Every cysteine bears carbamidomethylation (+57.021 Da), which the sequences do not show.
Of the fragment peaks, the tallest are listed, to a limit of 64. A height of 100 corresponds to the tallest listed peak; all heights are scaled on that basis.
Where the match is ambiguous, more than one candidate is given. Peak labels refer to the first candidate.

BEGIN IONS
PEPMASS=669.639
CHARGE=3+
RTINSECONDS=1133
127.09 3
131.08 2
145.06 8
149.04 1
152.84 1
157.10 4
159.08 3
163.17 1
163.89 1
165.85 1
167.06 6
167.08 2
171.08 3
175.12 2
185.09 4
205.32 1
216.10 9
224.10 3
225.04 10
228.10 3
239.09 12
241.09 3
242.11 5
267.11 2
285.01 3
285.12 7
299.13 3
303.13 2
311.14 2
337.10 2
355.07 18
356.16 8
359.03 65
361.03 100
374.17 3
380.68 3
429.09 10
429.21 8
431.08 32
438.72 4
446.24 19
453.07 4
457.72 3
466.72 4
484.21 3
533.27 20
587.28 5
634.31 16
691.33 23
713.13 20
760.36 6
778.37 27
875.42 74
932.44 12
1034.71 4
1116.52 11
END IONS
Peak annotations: 175.12 = y1 +R; 446.24 = y4 +PSS; 533.27 = y5 +S; 634.31 = y6 +T; 691.33 = y7 +G; 778.37 = y8 +S; 875.42 = y9 +P; 932.44 = y10 +G; 466.72 = y10^2; 1116.52 = y12 +PS; 587.28 = y13^2 +G; 145.06 = b2 +SG; 216.10 = b3 +A; 303.13 = b4 +S; 374.17 = b5 +A; 429.21 = y4-NH3; 760.36 = y8-H2O; 380.68 = y8-H2O^2; 457.72 = y10-H2O^2; 285.12 = b4-H2O; 356.16 = b5-H2O; 484.21 = b6-H2O; 131.08 = int AS-CO; 157.10 = int PS-CO; 159.08 = int AS; 167.08 = int PS-H2O; 185.09 = int PS; 224.10 = int SGP-H2O; 242.11 = int SGP; 299.13 = int GPSG
Top hit: SGASAQSGTSGPSGPSGTSPSSR
Conf.: 99%
Next best: none
Calculated monoisotopic mass: 2005.8937 Da; Bond coverage: 14 of 22; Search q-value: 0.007; Protein: Merozoite surface protein 1 (MSP1, Q8I0U8); Protein's organism: Plasmodium falciparum; Cleavage: one end was not made by the enzyme; Order not fixed by the main ion series: S1-G2, Q6-S10, P12-S13, P20-S22

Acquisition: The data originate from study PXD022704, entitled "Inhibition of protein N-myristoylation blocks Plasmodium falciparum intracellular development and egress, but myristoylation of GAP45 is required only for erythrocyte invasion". Organism(s): Plasmodium falciparum 3D7. Recorded for this sample: strain: 3D7; material: schizont-stage parasites (saponin-lysed infected erythrocytes); treatment: vehicle (DMSO); time: 11 hours labelling, 34 to 45 hours post-invasion; medium: RPMI 1640 with Albumax II; extract: YnMyr-labelled proteins, neutravidin enriched. Proteolysis was carried out with trypsin. Instrument for these spectra: Q Exactive.